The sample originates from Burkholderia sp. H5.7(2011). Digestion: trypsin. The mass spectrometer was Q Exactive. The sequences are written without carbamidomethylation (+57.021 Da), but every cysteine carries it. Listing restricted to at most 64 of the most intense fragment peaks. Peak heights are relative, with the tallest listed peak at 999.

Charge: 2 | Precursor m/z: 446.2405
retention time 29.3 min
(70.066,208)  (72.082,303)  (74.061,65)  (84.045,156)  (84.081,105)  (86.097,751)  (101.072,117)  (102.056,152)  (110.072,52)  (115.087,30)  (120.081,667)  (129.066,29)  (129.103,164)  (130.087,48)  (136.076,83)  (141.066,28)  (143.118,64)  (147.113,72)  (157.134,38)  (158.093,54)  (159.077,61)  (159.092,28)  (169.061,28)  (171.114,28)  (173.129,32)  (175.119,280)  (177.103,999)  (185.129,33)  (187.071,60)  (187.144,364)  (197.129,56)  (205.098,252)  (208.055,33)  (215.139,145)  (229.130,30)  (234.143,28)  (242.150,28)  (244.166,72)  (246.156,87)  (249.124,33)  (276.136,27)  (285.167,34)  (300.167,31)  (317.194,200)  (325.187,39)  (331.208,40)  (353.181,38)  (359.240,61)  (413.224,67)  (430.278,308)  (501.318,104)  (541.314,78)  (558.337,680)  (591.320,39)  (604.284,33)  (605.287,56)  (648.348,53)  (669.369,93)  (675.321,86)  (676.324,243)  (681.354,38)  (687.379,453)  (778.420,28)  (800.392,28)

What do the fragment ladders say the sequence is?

Converting the precursor at m/z 446.2405 (2+) to neutral mass gives 890.466 Da.

From the C-terminus, the y series, with water plus one proton (19.018) as its origin:
y1 175.119: +156.101 = R
y2 246.156: +71.037 = A
y3 317.194: +71.038 = A
y4 430.278: +113.084 = L/I
y5 501.318: +71.040 = A
y6 558.337: +57.019 = G
y7 687.379: +129.042 = E
Between the last y ion and the whole peptide (MH+): 204.09 = perhaps F + G (order unknown)

Result: <204.09>EGALAAR, incomplete where a mass is shown. Mass does not tell L from I, so L stands for either.

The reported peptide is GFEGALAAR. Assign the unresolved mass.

Gap 204.09 -> GF (204.090)
Total: 890.461 Da calculated, 890.466 Da from the precursor.

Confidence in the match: secure, 99%
Peak labels:
y1 175.12
y2 246.16
y3 317.19
y4 430.28
y5 501.32
y6 558.34
y7 687.38
b2 205.10
y1-NH3 158.09
y2-NH3 229.13
y3-NH3 300.17
y6-NH3 541.31
y7-H2O 669.37
a2 177.10
internal GA-CO 101.07
internal GA 129.07
internal AL-CO 157.13
internal EG-CO 159.08
internal EG-H2O 169.06
internal AL 185.13
internal EG 187.07
internal GAL 242.15
immonium E-H2O 84.05
immonium L/I 86.10
immonium E 102.06
immonium F 120.08